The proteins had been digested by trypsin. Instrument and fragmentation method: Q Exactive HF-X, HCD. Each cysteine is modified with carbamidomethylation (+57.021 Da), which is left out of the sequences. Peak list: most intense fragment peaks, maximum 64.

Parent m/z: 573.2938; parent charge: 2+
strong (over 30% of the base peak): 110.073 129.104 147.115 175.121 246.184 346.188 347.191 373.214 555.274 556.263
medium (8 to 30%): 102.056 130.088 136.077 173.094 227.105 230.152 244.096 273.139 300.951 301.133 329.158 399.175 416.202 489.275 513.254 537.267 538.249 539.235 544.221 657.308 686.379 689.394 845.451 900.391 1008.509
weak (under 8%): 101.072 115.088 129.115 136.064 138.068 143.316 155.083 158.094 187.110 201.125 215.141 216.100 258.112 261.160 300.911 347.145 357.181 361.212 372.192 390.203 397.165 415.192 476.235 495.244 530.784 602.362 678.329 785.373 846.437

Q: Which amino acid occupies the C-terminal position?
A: K = lysine.

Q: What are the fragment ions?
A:
mz,ion
147.115,y1
246.184,y2
361.212,y3
489.275,y4
602.362,y5
845.451,y7
1008.509,y8
301.133,b2
544.221,b4
657.308,b5
329.158,b5 2+
785.373,b6
900.391,b7
129.104,y1-H2O
130.088,y1-NH3
397.165,b3-H2O
273.139,a2
357.181,internal-NEI
101.072,imm. Q
102.056,imm. E
110.073,imm. H
136.077,imm. Y

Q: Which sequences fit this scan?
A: HYNEIQDVK [0.99]

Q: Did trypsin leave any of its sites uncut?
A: None.

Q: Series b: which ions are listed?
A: b2, b4, b5, b6 and b7.

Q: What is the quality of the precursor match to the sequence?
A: The expected m/z is 573.2829, making the error +19.0 ppm.